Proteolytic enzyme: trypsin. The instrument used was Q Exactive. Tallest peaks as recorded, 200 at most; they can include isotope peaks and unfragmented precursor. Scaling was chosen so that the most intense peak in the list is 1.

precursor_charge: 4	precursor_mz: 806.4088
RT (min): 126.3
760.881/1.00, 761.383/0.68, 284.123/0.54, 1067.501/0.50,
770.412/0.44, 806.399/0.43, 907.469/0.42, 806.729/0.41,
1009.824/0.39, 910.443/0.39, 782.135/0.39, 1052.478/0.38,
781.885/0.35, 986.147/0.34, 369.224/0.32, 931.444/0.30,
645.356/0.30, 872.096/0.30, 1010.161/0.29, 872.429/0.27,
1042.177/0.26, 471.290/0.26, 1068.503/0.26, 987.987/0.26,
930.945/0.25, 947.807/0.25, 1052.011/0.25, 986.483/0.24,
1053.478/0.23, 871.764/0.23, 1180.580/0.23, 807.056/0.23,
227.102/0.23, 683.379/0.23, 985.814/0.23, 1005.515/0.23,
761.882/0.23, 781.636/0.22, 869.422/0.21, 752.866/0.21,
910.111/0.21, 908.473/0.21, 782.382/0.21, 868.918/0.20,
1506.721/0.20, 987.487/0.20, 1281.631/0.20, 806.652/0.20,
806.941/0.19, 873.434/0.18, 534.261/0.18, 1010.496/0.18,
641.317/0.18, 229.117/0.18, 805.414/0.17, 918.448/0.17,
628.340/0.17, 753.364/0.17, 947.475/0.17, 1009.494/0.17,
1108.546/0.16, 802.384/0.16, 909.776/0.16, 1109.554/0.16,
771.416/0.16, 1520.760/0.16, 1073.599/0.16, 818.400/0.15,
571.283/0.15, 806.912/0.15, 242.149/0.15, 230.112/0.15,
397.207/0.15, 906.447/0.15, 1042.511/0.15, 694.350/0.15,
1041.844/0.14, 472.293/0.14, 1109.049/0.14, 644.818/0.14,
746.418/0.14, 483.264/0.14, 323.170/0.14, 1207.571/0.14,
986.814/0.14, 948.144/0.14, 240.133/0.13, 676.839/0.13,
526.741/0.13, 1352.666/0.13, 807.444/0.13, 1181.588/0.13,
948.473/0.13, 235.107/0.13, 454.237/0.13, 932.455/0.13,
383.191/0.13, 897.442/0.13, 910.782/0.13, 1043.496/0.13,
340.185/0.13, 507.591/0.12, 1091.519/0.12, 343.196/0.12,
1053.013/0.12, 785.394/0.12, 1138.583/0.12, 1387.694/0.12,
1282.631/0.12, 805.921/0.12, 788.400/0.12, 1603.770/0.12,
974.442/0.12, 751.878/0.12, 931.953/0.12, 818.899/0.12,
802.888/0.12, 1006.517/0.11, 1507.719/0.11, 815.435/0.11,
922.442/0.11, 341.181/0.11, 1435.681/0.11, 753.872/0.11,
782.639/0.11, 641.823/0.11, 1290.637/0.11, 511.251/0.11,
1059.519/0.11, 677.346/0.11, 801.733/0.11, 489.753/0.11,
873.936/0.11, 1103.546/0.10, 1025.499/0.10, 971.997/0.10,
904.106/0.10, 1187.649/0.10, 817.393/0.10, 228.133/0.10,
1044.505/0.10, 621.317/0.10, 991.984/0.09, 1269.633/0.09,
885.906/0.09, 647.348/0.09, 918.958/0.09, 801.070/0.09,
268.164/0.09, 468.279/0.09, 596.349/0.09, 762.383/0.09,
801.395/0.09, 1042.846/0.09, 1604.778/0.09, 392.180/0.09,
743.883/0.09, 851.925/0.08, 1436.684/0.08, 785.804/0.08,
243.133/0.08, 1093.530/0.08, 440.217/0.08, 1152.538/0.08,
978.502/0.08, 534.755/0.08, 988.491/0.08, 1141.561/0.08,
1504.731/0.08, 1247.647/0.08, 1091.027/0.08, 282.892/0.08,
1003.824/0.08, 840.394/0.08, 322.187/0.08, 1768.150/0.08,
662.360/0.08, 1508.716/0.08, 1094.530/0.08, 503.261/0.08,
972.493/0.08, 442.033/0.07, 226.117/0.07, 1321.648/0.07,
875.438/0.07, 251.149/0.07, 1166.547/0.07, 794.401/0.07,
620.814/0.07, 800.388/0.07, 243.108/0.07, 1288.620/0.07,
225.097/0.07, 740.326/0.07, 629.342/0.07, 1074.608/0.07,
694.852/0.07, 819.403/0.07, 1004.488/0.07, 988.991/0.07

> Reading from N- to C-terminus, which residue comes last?
Arginine (R).

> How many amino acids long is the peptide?
Residues: 29.

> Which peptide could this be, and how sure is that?
VPADINPDRVYFVTDPAATLC[+57.0215]HSSLNPPR
Match probability: 99%

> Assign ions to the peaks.
225.097 is int(HS), 228.133 is int(IN), 229.117 is int(DI), 240.133 is int(PAA), 268.164 is b(3), 284.123 is int(PAD), 341.181 is int(PAAT), 369.224 is y(3), 383.191 is b(4), 397.207 is int(PADI), 454.237 is y(8)^2, 483.264 is y(4), 489.753 is b(9)^2, 507.591 is y(14)^3, 511.251 is int(YFVT), 534.261 is int(DRVY), 596.349 is y(5), 620.814 is b(11)^2, 621.317 is b(11)^2 M+1, 641.317 is y(11)^2, 641.823 is y(11)^2 M+1, 676.839 is y(12)^2, 677.346 is y(12)^2 M+1, 683.379 is y(6), 694.350 is b(12)^2, 694.852 is b(12)^2 M+1, 743.883 is b(13)^2, 751.878 is y(14)-H2O^2, 760.881 is y(14)^2, 761.383 is y(14)^2 M+1, 761.882 is y(14)^2 M+2, 762.383 is y(14)^2 M+3, 770.412 is y(7), 771.416 is y(7) M+1, 781.636 is y(28)^4, 781.885 is y(28)^4 M+1, 782.135 is y(28)^4 M+2, 782.382 is y(28)^4 M+3, 794.401 is b(14)^2, 801.070 is y(21)^3, 806.399 is prec^4, 806.652 is prec^4 M+1, 818.400 is y(15)^2, 818.899 is y(15)^2 M+1, 819.403 is y(15)^2 M+2, 851.925 is b(15)^2, 868.918 is y(16)^2, 869.422 is y(16)^2 M+1, 871.764 is y(23)^3, 872.096 is y(23)^3 M+1, 872.429 is y(23)^3 M+2, 907.469 is y(8), 908.473 is y(8) M+1, 909.776 is y(24)^3, 910.111 is y(24)^3 M+1, 910.443 is y(24)^3 M+2, 910.782 is y(24)^3 M+3, 918.448 is y(17)^2, 918.958 is y(17)^2 M+1, 947.475 is y(25)^3, 947.807 is y(25)^3 M+1, 948.144 is y(25)^3 M+2, 948.473 is y(25)^3 M+3, 978.502 is b(9), 985.814 is y(26)^3, 986.147 is y(26)^3 M+1, 986.483 is y(26)^3 M+2, 986.814 is y(26)^3 M+3, 991.984 is y(18)^2, 1009.494 is y(27)^3, 1009.824 is y(27)^3 M+1, 1010.161 is y(27)^3 M+2, 1010.496 is y(27)^3 M+3, 1041.844 is y(28)^3, 1042.177 is y(28)^3 M+1, 1042.511 is y(28)^3 M+2, 1042.846 is y(28)^3 M+3, 1067.501 is y(9), 1068.503 is y(9) M+1, 1180.580 is y(10), 1181.588 is y(10) M+1, 1281.631 is y(11), 1282.631 is y(11) M+1, 1352.666 is y(12), 1387.694 is b(12), 1504.731 is y(27)-H2O^2, 1520.760 is y(14)